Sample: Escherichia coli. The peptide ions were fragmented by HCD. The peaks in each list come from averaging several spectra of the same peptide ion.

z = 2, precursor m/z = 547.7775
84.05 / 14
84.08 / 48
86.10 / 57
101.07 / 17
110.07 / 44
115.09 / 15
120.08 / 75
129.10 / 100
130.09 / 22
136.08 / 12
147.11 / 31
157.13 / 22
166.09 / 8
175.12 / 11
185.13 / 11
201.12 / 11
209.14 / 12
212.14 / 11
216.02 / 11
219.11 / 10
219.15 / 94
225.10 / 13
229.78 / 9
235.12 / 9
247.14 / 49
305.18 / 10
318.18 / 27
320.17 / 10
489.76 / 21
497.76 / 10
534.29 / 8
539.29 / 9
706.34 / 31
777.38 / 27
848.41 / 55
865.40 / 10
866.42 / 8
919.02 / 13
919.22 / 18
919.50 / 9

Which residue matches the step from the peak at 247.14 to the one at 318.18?
A gap of 71.04 fits alanine (A), residue mass 71.04.

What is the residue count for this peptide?
Its length is 12 residues.

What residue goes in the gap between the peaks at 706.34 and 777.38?
The step is 71.04; alanine (A) has residue mass 71.04 and matches it.

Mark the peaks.
  84.08 imm K-NH3
  120.08 imm F
  129.10 y1-H2O
  130.09 y1-NH3
  147.11 y1
  201.12 y2-NH3
  219.11 internal-FA
  219.15 a2
  247.14 b2
  305.18 y3
  318.18 b3
  534.29 y6
  706.34 y8
  777.38 y9
  848.41 y10

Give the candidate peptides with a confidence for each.
  VFAAGDGTASAK - 99%